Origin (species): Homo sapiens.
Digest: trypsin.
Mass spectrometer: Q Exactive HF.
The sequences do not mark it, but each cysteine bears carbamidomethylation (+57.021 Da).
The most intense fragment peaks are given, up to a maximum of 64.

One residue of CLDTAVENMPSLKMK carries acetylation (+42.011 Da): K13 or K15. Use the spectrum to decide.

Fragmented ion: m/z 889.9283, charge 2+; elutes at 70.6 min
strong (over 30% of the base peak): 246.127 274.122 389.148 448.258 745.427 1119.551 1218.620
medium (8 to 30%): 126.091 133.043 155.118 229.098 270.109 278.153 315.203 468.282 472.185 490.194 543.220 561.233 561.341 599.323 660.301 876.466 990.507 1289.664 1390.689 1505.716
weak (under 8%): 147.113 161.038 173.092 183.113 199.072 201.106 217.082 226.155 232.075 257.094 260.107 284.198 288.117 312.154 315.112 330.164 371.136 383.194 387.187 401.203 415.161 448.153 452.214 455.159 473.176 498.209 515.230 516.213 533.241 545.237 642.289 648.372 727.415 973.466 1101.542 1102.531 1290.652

The modification resides on K13; written in full, CLDTAVENMPSLK(+42.01)MK. Checked against y1+ at 147.113 and y2+ at 278.153: K13 fits, no fit for K15.

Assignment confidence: secure
Explained peaks:
  126.091 immonium K(ac)-NH3
  133.043 a1+
  147.113 y1+
  173.092 internal-TA
  199.072 internal-DT-H2O
  201.106 internal-MP-CO
  217.082 internal-DT
  229.098 internal-MP
  246.127 a2+
  270.109 internal-DTA-H2O
  274.122 b2+
  278.153 y2+
  284.198 internal-LK(+42.01)
  288.117 internal-DTA
  312.154 internal-LDT-H2O
  330.164 internal-LDT
  371.136 b3-H2O+
  387.187 internal-DTAV
  389.148 b3+
  401.203 internal-LDTA
  448.258 y3+
  468.282 internal-PSLK(+42.01)
  472.185 b4-H2O+
  490.194 b4+
  533.241 a5+
  543.220 b5-H2O+
  561.233 b5+
  561.341 y4+
  599.323 internal-PSLK(+42.01)M
  642.289 b6-H2O+
  648.372 y5+
  660.301 b6+
  727.415 y6-H2O+
  745.427 y6+
  876.466 y7+
  990.507 y8+
  1101.542 y9-H2O+
  1102.531 y9-NH3+
  1119.551 y9+
  1218.620 y10+
  1289.664 y11+